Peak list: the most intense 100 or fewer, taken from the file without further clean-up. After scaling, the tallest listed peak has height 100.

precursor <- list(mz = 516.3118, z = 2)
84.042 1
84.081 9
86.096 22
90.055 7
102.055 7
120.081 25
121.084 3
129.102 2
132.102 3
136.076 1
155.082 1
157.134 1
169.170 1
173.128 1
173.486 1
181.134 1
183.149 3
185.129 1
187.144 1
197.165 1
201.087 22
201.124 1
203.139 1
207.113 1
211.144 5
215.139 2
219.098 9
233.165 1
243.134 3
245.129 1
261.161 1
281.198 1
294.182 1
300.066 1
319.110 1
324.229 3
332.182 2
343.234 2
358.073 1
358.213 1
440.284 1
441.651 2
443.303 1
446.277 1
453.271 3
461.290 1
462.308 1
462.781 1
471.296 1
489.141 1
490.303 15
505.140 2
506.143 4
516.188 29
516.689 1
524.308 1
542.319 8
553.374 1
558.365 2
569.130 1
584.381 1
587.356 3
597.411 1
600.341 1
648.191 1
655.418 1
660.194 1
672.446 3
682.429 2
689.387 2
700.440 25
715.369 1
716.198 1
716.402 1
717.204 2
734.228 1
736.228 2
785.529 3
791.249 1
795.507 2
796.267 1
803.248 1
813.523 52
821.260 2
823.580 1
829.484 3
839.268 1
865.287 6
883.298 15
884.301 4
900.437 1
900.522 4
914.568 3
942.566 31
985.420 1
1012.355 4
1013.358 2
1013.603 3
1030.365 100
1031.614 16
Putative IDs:
#1 KTLFPLIEA (0.99)
PTMs: none | Formula: C50H82N10O13 | Theoretical neutral mass: 1030.6063 Da | Precursor mass error: +2.7 ppm | Intensity explained: 57% | Bonds covered: 6 of 8 | From protein: X-ray repair cross-complementing protein 5 (XRCC5, P13010) | Protein's organism: Homo sapiens | Precursor neutral mass: 1030.609 Da | Residues the ladder does not order: K1-L3
Fragment matches: 84.081 (imm K-NH3); 86.096 (imm L/I); 90.055 (y1+); 102.055 (imm E); 120.081 (imm F); 121.084 (imm F isotope); 183.149 (internal PL-CO); 187.144 (internal TL-CO); 201.087 (y2-H2O+); 211.144 (internal PL); 215.139 (internal TL); 219.098 (y2+); 233.165 (internal LF-CO); 243.134 (internal IE); 245.129 (internal FP); 261.161 (internal LF); 294.182 (b5++); 324.229 (internal PLI); 332.182 (y3+); 343.234 (b3+); 358.213 (internal LFP); 453.271 (internal PLIE); 462.308 (a4+); 462.781 (b8-H2O++); 471.296 (internal LFPL); 490.303 (b4+); 524.308 (y5-H2O+); 542.319 (y5+); 587.356 (b5+); 672.446 (a6+); 682.429 (b6-H2O+); 689.387 (y6+); 700.440 (b6+); 785.529 (a7+); 795.507 (b7-H2O+); 813.523 (b7+); 914.568 (a8+); 942.566 (b8+); 1031.614 (precursor+)

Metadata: Sampled organism(s): Homo sapiens. Recorded for this sample: run type: fraction series; strain: SK-N-MC expressing HLA-A*02:01; material: cells; health: Ewing sarcoma; treatment: untreated; extract: HLA class I peptides (bb7.2 immunoprecipitation); fraction: 4. Measurement was carried out with no protease digestion. The instrument was Orbitrap Fusion.